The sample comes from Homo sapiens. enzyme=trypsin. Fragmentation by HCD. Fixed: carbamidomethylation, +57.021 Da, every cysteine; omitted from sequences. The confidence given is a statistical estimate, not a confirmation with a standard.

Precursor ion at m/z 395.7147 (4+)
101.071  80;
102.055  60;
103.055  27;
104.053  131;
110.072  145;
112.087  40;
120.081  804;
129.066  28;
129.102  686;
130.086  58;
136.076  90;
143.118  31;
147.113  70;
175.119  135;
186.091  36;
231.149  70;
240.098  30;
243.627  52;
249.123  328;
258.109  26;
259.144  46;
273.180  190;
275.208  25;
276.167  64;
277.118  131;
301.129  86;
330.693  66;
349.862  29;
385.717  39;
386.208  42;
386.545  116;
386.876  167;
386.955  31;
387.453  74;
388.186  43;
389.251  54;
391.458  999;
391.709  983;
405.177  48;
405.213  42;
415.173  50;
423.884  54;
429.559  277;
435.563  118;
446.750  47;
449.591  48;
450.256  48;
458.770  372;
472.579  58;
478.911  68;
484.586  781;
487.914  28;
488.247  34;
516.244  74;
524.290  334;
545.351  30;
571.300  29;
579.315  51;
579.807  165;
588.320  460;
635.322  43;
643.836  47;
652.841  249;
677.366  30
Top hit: KFEQMKQDRITR
Probability: 99%
Chemical formula: C67H114N22O20S | Error: -0.2 ppm | Matched intensity: 73% | Source protein: Polyadenylate-binding protein 1 (PABPC1, P11940) | Protein positions: 279-290 | Organism: Homo sapiens | Neutral mass: 1578.830 Da | Residues whose order the peaks leave open: F2-E3, K6-Q7
Explained peaks:
101.071  80 = immonium Q;
102.055  60 = immonium E;
103.055  27 = n/a;
104.053  131 = immonium M;
110.072  145 = n/a;
112.087  40 = immonium R-NH3;
120.081  804 = immonium F;
129.066  28 = n/a;
129.102  686 = n/a;
130.086  58 = n/a;
136.076  90 = n/a;
143.118  31 = n/a;
147.113  70 = n/a;
175.119  135 = y(1);
186.091  36 = n/a;
231.149  70 = n/a;
240.098  30 = EQ-H2O internal;
243.627  52 = n/a;
249.123  328 = FE-CO internal;
258.109  26 = EQ internal;
259.144  46 = b(2)-NH3;
273.180  190 = y(4)(2+);
275.208  25 = n/a;
276.167  64 = n/a;
277.118  131 = FE internal;
301.129  86 = n/a;
330.693  66 = y(5)(2+);
349.862  29 = y(8)(3+);
385.717  39 = y(6)-H2O(2+);
386.208  42 = y(6)-NH3(2+);
386.545  116 = n/a;
386.876  167 = n/a;
386.955  31 = n/a;
387.453  74 = n/a;
388.186  43 = b(3)-NH3;
389.251  54 = y(3);
391.458  999 = prec-NH3(4+);
391.709  983 = prec-NH3(4+) iso1;
405.177  48 = FEQ internal;
405.213  42 = b(3);
415.173  50 = n/a;
423.884  54 = n/a;
429.559  277 = n/a;
435.563  118 = b(10)(3+);
446.750  47 = n/a;
449.591  48 = n/a;
450.256  48 = y(7)-NH3(2+);
458.770  372 = y(7)(2+);
472.579  58 = n/a;
478.911  68 = n/a;
484.586  781 = y(11)(3+);
487.914  28 = n/a;
488.247  34 = n/a;
516.244  74 = b(4)-NH3;
524.290  334 = y(8)(2+);
545.351  30 = y(4);
571.300  29 = n/a;
579.315  51 = y(9)-H2O(2+);
579.807  165 = y(9)-NH3(2+);
588.320  460 = y(9)(2+);
635.322  43 = n/a;
643.836  47 = b(10)-H2O(2+);
652.841  249 = b(10)(2+);
677.366  30 = n/a